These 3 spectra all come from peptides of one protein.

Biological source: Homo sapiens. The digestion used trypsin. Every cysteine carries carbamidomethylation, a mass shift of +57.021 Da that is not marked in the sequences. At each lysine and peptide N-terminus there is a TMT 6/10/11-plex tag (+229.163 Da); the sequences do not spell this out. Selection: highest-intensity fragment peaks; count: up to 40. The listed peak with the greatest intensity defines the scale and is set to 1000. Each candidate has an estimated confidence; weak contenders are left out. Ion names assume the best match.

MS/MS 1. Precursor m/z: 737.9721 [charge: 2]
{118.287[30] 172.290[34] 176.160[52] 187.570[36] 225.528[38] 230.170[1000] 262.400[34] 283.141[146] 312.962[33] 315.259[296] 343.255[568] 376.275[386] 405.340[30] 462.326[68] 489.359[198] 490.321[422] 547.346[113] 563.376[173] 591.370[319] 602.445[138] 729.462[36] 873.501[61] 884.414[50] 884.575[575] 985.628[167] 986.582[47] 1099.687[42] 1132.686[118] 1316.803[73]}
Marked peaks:
tag ion: 230.170
y6: 884.575
b1: 343.255
b2: 490.321
y1: 376.275
b3: 591.370
a1: 315.259
y2: 489.359
a3: 563.376
y7: 985.628
PGQ internal: 283.141
y3: 602.445
y8: 1132.686
a2: 462.326
b6: 873.501
b7: 986.582
precursor-NH3(2+): 729.462
Best hit: LFTPGQLLK (confidence 99%)

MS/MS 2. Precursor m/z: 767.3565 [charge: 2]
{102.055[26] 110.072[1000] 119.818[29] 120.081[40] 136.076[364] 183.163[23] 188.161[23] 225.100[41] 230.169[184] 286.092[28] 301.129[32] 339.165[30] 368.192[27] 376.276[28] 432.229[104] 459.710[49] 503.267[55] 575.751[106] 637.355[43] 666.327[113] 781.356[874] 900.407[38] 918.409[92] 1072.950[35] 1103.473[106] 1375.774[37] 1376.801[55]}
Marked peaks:
imm H: 110.072
b5: 781.356
imm Y: 136.076
tag ion: 230.169
b4: 666.327
b8-H2O(2+): 575.751
b2: 432.229
b6: 918.409
b3: 503.267
b6(2+): 459.710
b6-H2O: 900.407
HY internal: 301.129
Best hit: SDAYDHYSAIY (confidence 95%)

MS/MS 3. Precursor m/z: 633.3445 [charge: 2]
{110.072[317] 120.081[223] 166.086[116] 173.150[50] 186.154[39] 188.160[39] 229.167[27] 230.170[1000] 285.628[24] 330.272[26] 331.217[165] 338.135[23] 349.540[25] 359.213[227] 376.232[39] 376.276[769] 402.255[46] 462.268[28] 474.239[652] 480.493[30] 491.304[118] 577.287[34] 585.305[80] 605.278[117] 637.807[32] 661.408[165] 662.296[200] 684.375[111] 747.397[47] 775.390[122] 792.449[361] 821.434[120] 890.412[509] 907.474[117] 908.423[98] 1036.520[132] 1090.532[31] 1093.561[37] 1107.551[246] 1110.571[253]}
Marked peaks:
tag ion: 230.170
y1: 376.276
b2: 474.239
b6: 890.412
y5: 792.449
b1: 359.213
b4: 662.296
a1: 331.217
y4: 661.408
b5: 775.390
y2: 491.304
b3: 605.278
y6: 907.474
a3: 577.287
Best hit: EDMGLDK (confidence 99%)

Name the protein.
Serine/threonine-protein kinase SIK3 (SIK3, Q9Y2K2).

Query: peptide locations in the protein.
LFTPGQLLK (212-220), EDMGLDK (354-360), SDAYDHYSAIY (369-379).

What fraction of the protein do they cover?
The protein has 1321 residues and they cover 27 of them (2%).